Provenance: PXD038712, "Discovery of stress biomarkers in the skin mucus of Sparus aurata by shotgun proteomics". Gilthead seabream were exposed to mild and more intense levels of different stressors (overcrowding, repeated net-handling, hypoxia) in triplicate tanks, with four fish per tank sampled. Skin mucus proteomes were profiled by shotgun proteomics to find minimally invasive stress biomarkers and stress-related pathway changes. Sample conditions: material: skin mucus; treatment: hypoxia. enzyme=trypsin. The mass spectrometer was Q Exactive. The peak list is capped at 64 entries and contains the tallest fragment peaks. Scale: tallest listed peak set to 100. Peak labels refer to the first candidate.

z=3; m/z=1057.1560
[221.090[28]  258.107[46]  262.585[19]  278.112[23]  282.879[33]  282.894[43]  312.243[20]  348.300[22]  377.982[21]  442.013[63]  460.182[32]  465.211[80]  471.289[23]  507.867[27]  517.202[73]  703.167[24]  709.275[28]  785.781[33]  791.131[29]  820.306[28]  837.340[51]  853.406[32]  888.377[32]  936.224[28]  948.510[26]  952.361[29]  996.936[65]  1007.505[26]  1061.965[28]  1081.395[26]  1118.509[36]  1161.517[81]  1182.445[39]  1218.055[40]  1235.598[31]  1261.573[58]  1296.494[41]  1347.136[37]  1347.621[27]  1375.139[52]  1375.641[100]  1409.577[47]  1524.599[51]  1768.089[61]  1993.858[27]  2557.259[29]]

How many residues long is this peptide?
A total of 30 residues.

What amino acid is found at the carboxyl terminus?
K = lysine.

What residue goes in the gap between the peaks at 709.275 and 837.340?
The observed gap, 128.065, agrees with the residue mass of glutamine (Q), 128.059.

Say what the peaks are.
m/z 221.090: int GY
m/z 258.107: b3
m/z 278.112: int GYG
m/z 460.182: b5-H2O
m/z 465.211: y4
m/z 517.202: b6-H2O
m/z 709.275: y6
m/z 820.306: y7-NH3
m/z 837.340: y7
m/z 952.361: y8
m/z 996.936: y18^2+
m/z 1081.395: y9
m/z 1161.517: y21^2+
m/z 1182.445: y10
m/z 1218.055: y22^2+
m/z 1261.573: y23^2+
m/z 1296.494: y11
m/z 1375.139: y26^2+
m/z 1375.641: y26^2+ M+1
m/z 1409.577: y12
m/z 1524.599: y13

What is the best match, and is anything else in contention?
EAGYGGLSLSIEGPSKVDINTEDQEDGTC(cam)K [confident]

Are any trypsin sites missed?
1 left uncut: after K16.

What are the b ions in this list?
b3.